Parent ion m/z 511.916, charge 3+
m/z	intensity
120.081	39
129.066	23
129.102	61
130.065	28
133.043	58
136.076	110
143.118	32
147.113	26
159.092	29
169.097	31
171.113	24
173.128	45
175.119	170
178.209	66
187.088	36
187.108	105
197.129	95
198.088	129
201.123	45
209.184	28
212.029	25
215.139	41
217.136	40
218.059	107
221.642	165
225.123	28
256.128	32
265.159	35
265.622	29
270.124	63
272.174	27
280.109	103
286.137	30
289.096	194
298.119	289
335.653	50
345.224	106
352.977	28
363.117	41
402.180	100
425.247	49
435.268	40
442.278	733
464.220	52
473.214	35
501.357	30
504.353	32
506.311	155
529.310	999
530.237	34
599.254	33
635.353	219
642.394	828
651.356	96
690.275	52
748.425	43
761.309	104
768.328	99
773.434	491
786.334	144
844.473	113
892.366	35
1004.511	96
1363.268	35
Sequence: GC(+57.02)ALQC(+57.02)AMLSPAVR
P(correct): 99%
Alternatives: none close
Mods: carbamidomethylation on C2 and carbamidomethylation on C6
Chemical formula: C62H108N20O19S3
Share of listed intensity explained: 64%
Backbone bonds with an ion: 11 of 13
Order not shown by the fragments: G1-C2, A12-V13
Interpreted peaks:
120.081	39	?
129.066	23	?
129.102	61	?
130.065	28	?
133.043	58	imm. C(cam)
136.076	110	?
143.118	32	int. AV-CO
147.113	26	?
159.092	29	?
169.097	31	int. PA
171.113	24	int. AV
173.128	45	int. LS-CO
175.119	170	y1
178.209	66	?
187.088	36	?
187.108	105	?
197.129	95	?
198.088	129	?
201.123	45	int. LS
209.184	28	?
212.029	25	?
215.139	41	?
217.136	40	?
218.059	107	b2
221.642	165	y4++
225.123	28	?
256.128	32	int. SPA
265.159	35	y5++
265.622	29	?
270.124	63	?
272.174	27	?
280.109	103	?
286.137	30	?
289.096	194	b3
298.119	289	?
335.653	50	?
345.224	106	y3
352.977	28	?
363.117	41	int. C(+57.02)AM
402.180	100	b4
425.247	49	y4-NH3
435.268	40	?
442.278	733	y4
464.220	52	?
473.214	35	?
501.357	30	?
504.353	32	?
506.311	155	?
529.310	999	y5
530.237	34	b5
599.254	33	?
635.353	219	?
642.394	828	y6
651.356	96	?
690.275	52	b6
748.425	43	?
761.309	104	b7
768.328	99	?
773.434	491	y7
786.334	144	?
844.473	113	y8
892.366	35	?
1004.511	96	y9
1363.268	35	?

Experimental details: The study covers Spodoptera frugiperda and Trichoplusia ni. Sample details: strain: High Five; material: cells; extract: tryptic peptides, high pH reversed-phase prefractionated; method: MaxQuant Andromeda peak list, HCD FTMS. Digest: trypsin. These are deconvoluted peaks, so an ion of higher charge, the precursor included, can appear at its 1+ m/z.